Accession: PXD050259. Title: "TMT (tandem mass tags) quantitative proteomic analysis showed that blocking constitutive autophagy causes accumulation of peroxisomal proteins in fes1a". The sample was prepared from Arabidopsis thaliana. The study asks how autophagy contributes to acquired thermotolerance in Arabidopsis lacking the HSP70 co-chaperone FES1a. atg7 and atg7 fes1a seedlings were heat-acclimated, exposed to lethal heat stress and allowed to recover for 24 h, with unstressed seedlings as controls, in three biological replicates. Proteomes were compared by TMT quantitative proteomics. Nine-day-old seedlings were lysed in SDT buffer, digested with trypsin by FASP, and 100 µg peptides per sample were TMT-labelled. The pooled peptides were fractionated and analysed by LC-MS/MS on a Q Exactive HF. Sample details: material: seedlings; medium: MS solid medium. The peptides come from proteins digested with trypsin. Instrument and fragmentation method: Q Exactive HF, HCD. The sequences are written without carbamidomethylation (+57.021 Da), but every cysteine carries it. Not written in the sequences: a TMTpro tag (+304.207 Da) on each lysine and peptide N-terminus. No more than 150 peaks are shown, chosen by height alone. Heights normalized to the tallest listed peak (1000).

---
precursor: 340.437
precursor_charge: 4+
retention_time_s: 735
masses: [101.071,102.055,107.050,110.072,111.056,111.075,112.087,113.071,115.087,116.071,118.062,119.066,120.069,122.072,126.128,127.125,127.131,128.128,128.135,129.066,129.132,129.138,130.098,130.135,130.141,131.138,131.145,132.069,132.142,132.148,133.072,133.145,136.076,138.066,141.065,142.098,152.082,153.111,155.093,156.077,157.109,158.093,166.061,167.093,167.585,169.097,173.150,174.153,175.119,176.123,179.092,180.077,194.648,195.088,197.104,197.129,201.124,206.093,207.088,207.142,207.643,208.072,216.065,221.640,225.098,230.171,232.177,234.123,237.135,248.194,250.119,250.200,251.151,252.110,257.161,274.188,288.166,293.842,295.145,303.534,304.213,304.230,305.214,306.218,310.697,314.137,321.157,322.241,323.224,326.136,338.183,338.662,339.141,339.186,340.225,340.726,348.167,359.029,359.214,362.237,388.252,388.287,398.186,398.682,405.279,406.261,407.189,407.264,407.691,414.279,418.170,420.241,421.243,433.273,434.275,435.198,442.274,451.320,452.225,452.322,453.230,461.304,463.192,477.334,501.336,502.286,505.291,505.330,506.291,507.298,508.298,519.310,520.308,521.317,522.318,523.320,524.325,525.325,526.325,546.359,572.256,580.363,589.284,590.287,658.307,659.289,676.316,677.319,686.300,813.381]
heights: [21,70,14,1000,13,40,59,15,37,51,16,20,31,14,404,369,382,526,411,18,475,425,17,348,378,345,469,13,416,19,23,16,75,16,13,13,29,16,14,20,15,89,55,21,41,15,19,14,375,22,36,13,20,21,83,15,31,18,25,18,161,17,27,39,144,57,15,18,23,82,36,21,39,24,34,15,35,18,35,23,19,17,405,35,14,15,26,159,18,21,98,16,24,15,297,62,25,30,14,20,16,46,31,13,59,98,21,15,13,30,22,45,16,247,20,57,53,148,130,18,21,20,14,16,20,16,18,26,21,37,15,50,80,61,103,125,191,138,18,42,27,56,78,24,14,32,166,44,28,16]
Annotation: 175.119 y1 +R; 338.183 y2 +Y; 452.225 y3 +N; 589.284 y4 +H; 295.145 y4++; 676.316 y5 +S; 338.662 y5++; 813.381 y6 +H; 407.189 y6++; 433.273 b1 +Q; 546.359 b2 +I; 157.109 y1-H2O; 158.093 y1-NH3; 321.157 y2-NH3; 435.198 y3-NH3; 572.256 y4-NH3; 658.307 y5-H2O; 659.289 y5-NH3; 398.186 y6-H2O++; 398.682 y6-NH3++; 405.279 a1; 197.104 int HS-CO; 207.088 int HS-H2O; 225.098 int HS; 251.151 int IH; 252.110 int HN; 339.141 int SHN; 101.071 imm Q; 110.072 imm H; 112.087 imm R-NH3; 136.076 imm Y; 305.214 cleaved tag; 126.128 reporter; 127.125 reporter; 127.131 reporter; 128.128 reporter; 128.135 reporter; 129.132 reporter; 129.138 reporter; 130.135 reporter; 130.141 reporter; 131.138 reporter; 131.145 reporter; 132.142 reporter; 132.148 reporter; 133.145 reporter; 111.075 imm H isotope; 176.123 y1 isotope; 306.218 cleaved tag isotope; 339.186 y2 isotope; 407.691 y6++ isotope; 434.275 b1 isotope; 453.230 y3 isotope; 590.287 y4 isotope; 677.319 y5 isotope
Peptide call: QIHSHNYR
Match confidence: 0.99
Mods: only the fixed ones
Molecular formula: C53[13C]7H92N18[15N]2O16
Backbone bonds with an ion: 7 of 7
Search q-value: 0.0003
Precursor neutral mass: 1357.719 Da
Order taken from the database: none